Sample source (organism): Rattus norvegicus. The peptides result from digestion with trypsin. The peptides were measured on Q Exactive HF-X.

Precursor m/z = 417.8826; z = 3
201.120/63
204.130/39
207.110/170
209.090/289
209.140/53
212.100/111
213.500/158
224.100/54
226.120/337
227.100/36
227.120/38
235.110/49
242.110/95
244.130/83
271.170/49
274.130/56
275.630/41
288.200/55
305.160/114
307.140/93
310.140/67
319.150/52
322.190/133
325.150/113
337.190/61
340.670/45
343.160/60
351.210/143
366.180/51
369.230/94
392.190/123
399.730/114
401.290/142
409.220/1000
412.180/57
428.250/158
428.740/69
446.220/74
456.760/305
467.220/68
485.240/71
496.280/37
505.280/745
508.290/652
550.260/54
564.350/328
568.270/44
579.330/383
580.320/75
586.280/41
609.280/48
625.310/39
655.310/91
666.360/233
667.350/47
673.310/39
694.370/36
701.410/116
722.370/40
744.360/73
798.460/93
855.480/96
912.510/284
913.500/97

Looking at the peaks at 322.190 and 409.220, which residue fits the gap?
The gap is 87.030, which matches serine (S), residue mass 87.032.

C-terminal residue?
That is arginine (R).

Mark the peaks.
226.120 = b2-H2O, 227.100 = b2-NH3, 235.110 = internal-SF, 244.130 = b2, 305.160 = y2-NH3, 322.190 = y2, 343.160 = internal-PGST, 392.190 = y3-NH3, 409.220 = y3, 467.220 = b5-H2O, 485.240 = b5, 508.290 = y4, 568.270 = b6-H2O, 579.330 = y5, 586.280 = b6, 655.310 = b7-H2O, 666.360 = y6, 673.310 = b7, 744.360 = b8

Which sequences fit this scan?
DKPGSTSAVSFR
ID confidence: almost certain
Next best: none

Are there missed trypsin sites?
No missed sites.

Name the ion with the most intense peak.
Peak m/z 409.220 -> y3: the last 3 residues (SFR), charge 1+.

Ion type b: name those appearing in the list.
b2, b5, b6, b7 and b8.

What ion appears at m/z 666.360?
m/z 666.360, ion y6, the last 6 residues (SAVSFR), charge 1+.